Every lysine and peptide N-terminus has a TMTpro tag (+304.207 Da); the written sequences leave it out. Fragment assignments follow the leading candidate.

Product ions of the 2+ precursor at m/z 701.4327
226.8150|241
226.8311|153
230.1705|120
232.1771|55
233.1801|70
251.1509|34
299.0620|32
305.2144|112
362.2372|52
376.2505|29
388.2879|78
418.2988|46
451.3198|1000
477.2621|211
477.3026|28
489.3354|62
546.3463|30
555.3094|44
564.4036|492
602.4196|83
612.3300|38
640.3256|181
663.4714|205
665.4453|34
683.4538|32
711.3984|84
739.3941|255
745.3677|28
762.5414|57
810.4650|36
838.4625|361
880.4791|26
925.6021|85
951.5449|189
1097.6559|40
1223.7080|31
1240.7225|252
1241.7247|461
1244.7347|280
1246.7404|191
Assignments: y1 +K at 451.3198, y2 +L at 564.4036, y3 +V at 663.4714, y4 +V at 762.5414, y5 +Y at 925.6021, b1 +G at 362.2372, b2 +D at 477.2621, b3 +Y at 640.3256, b4 +V at 739.3941, b5 +V at 838.4625, b6 +L at 951.5449, a3 at 612.3300, a4 at 711.3984, a5 at 810.4650, tag ion at 305.2144
Possible sequences:
  GDYVVLK (99%)
Mods: only the fixed ones
Molecular formula: C53[13C]14H110N10[15N]4O17
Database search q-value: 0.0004
Protein match: Putative lipoprotein (Bd0296, Q6MR05)
Organism: Bdellovibrio bacteriovorus
Neutral mass: 1400.851 Da
Stretches of unproven order: none

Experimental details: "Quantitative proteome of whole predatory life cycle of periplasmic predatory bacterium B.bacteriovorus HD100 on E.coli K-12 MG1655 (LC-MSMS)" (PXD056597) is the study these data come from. Species: Bdellovibrio bacteriovorus HD100. Sample conditions: strain: HD100 and K-12 MG1655; material: cell pellet; genotype: wild type; medium: Ca/HEPES buffer. Digest: trypsin. The data come from Orbitrap Fusion Lumos.